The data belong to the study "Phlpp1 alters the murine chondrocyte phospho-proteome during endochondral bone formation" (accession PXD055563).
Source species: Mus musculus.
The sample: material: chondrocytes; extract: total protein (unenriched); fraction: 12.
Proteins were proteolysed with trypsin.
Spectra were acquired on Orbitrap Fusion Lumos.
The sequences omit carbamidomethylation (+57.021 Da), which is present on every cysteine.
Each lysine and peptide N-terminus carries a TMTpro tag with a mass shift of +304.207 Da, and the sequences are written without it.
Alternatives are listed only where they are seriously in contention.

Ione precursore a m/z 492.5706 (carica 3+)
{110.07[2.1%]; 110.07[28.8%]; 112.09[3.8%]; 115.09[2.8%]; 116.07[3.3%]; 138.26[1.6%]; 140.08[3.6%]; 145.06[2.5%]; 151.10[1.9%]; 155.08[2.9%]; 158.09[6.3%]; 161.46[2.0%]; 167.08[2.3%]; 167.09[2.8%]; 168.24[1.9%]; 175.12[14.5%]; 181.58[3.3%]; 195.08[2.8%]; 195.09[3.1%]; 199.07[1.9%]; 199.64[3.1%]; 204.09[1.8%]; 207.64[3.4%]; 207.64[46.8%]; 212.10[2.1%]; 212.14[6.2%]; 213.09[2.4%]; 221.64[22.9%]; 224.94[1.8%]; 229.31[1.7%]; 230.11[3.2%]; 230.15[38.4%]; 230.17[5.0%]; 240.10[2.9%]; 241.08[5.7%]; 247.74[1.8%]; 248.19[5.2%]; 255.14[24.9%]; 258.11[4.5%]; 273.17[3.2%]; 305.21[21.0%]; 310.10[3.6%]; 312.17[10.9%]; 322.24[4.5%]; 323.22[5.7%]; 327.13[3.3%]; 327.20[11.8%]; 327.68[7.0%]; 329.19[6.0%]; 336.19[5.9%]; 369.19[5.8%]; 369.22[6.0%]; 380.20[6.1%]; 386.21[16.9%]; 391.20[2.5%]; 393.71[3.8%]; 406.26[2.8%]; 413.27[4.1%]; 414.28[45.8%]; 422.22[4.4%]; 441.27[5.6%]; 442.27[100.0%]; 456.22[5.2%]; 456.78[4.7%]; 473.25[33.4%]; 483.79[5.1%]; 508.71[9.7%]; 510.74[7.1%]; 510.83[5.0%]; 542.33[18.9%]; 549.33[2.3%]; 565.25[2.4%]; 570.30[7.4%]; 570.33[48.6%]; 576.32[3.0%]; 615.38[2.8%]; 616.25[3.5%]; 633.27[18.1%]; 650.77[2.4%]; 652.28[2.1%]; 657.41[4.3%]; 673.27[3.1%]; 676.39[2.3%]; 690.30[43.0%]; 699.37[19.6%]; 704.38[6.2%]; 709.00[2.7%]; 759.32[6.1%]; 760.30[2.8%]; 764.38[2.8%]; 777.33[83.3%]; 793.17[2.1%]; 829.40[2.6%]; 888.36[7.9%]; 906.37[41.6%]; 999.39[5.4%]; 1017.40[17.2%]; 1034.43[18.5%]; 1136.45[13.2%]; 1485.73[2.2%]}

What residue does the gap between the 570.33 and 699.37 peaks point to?
The residue mass of glutamate (E) is 129.04, which matches the gap of 129.04.

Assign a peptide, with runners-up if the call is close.
  HQESGCSGGPR | 99%

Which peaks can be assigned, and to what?
110.07 -> imm H, 112.09 -> imm R-NH3, 145.06 -> internal-SG, 155.08 -> internal-GP, 158.09 -> y1-NH3, 175.12 -> y1, 212.10 -> internal-GGP, 221.64 -> b1²⁺, 230.11 -> internal-QE-CO, 240.10 -> internal-QE-H2O, 255.14 -> y2-NH3, 258.11 -> internal-QE, 305.21 -> cleaved tag, 312.17 -> y3-NH3, 329.19 -> y3, 369.19 -> y4-NH3, 386.21 -> y4, 393.71 -> b4²⁺, 414.28 -> a1, 422.22 -> b5²⁺, 442.27 -> b1, 456.22 -> y5-NH3, 473.25 -> y5, 508.71 -> y10-H2O²⁺, 542.33 -> a2, 565.25 -> b8-H2O²⁺, 570.33 -> b2, 616.25 -> y6-NH3, 633.27 -> y6, 673.27 -> y7-NH3, 690.30 -> y7, 699.37 -> b3, 759.32 -> y8-H2O, 760.30 -> y8-NH3, 777.33 -> y8, 888.36 -> y9-H2O, 906.37 -> y9, 1017.40 -> y10-NH3, 1034.43 -> y10